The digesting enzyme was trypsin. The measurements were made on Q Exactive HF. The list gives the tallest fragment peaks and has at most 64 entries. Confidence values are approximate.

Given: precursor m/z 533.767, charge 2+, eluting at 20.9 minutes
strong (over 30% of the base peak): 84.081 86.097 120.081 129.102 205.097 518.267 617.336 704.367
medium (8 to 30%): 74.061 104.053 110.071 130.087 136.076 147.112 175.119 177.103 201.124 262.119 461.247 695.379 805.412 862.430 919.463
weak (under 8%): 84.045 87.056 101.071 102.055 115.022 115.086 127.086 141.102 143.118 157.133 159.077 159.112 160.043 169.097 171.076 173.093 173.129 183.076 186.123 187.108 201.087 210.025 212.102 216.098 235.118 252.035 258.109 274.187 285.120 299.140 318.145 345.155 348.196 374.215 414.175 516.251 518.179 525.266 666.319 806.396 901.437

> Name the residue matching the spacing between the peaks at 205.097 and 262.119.
Observed 57.022, residue mass 57.021, matched to glycine (G).

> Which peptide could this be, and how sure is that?
FGGTSVGSAQR
Certainty: near certain

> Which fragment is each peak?
74.061 [imm. T], 84.045 [imm. Q-NH3], 101.071 [imm. Q], 120.081 [imm. F], 159.077 [GT internal], 159.112 [SV-CO internal], 169.097 [SV-H2O internal], 175.119 [y1], 177.103 [a2], 187.108 [SV internal], 205.097 [b2], 216.098 [GGT internal], 262.119 [b3], 345.155 [b4-H2O], 374.215 [y3], 461.247 [y4], 518.267 [y5], 617.336 [y6], 704.367 [y7], 805.412 [y8], 862.430 [y9], 919.463 [y10]

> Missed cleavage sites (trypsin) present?
No.

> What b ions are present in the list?
b2 and b3.